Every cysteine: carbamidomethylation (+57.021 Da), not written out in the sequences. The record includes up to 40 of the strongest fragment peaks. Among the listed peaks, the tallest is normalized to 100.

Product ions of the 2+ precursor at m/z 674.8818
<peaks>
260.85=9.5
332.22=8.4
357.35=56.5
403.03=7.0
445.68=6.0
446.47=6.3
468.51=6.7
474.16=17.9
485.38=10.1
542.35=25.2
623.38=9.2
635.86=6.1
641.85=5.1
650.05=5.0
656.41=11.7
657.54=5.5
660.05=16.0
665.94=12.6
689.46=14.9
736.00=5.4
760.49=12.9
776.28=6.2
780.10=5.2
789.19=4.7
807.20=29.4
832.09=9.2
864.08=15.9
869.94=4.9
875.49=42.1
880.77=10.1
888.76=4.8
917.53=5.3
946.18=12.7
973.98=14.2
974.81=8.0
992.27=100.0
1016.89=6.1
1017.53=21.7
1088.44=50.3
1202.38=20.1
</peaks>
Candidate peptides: {"IFAAADAFGQPLK": "99%"}
Chemical formula: C64H97N15O17
Calculated mass: 1347.7187 Da
Mass error: +22.5 ppm
Intensity explained: 78%
Backbone bonds with an ion: 10 of 12
Order not shown by the fragments: I1-F2, P11-L12
Ion assignments: 992.27 b10, 357.35 y3, 1088.44 y11, 875.49 y8, 807.20 b8, 542.35 y5, 1017.53 y10, 1202.38 b12, 474.16 b5, 660.05 b7, 864.08 b9, 689.46 y6, 760.49 y7, 946.18 y9, 665.94 precursor-18^2, 485.38 y4, 260.85 b2, 332.22 b3, 403.03 b4, 789.19 b8-18

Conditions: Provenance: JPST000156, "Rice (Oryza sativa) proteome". The biological material was derived from Oryza sativa. Recorded for this sample: material: undifferentiated cultured cells; extract: tryptic digest; fraction: SCX fraction 5. Cleavage enzyme: trypsin. The spectra were recorded on LTQ Orbitrap. Fragments were measured at unit resolution, so match them within 0.5 m/z.